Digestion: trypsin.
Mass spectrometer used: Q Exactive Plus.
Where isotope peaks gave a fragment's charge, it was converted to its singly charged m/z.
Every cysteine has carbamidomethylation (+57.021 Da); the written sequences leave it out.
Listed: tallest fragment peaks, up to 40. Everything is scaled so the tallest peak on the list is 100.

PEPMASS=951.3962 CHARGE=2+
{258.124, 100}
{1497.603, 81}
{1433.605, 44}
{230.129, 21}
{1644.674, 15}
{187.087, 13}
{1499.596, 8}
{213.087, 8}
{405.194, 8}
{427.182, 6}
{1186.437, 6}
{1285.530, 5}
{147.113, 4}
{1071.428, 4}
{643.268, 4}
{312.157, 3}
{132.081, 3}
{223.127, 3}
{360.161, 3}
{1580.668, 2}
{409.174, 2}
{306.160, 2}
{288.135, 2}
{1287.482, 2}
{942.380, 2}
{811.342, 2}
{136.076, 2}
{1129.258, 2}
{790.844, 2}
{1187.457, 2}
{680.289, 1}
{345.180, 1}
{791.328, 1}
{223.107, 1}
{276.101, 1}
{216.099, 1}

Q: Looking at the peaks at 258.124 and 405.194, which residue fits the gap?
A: That is a gap of 147.070, so it matches phenylalanine (F) (residue mass 147.068).

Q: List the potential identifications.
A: AWFPDVDEMMRDM(+15.99)DK
Chance of being right: 0.90
Next best: AWFPDVDEMM(+15.99)RDMDK, 0.05

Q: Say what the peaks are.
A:
147.113 y1
409.174 y3
811.342 y6
942.380 y7
1071.428 y8
1186.437 y9
1285.530 y10
643.268 y10 2+
1497.603 y12
1644.674 y13
258.124 b2
405.194 b3
1433.605 y12-CH4SO
1580.668 y13-CH4SO
230.129 a2
213.087 PD internal
312.157 PDV internal
427.182 PDVD internal

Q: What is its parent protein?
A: Heat shock protein Hsp20 (hsp20-4, A0A060HNB5), residues 15 to 29.